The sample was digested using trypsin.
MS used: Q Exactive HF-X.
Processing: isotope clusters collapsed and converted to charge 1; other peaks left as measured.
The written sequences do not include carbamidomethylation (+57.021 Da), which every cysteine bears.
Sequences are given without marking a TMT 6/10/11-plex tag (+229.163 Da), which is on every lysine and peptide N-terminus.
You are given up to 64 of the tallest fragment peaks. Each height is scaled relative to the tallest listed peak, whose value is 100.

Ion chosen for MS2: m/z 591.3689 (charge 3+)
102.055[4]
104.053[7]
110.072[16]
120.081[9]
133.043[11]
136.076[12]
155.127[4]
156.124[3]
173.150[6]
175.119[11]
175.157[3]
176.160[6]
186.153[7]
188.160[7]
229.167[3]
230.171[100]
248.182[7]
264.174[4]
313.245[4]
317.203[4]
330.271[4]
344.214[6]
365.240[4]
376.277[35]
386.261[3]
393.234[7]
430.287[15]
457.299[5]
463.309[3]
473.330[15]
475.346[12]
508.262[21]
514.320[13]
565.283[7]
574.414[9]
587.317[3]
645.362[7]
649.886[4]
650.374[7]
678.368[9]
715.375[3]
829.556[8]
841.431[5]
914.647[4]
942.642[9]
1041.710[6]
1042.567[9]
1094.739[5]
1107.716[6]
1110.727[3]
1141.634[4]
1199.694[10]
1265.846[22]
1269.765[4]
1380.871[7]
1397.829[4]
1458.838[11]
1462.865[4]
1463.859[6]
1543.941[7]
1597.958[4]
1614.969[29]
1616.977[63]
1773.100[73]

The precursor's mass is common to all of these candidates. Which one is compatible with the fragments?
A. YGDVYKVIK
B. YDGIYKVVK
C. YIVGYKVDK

B, i.e. YDGIYKVVK.

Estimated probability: 0.99
Fragment annotation: 230.171 intact tag | 376.277 y(1) | 508.262 b(2) | 136.076 imm(Y) | 475.346 y(2) | 678.368 b(4) | 574.414 y(3) | 650.374 a(4) | 393.234 b(1) | 565.283 b(3) | 841.431 b(5) | 1094.739 y(5) | 914.647 y(4)-17 | 365.240 a(1)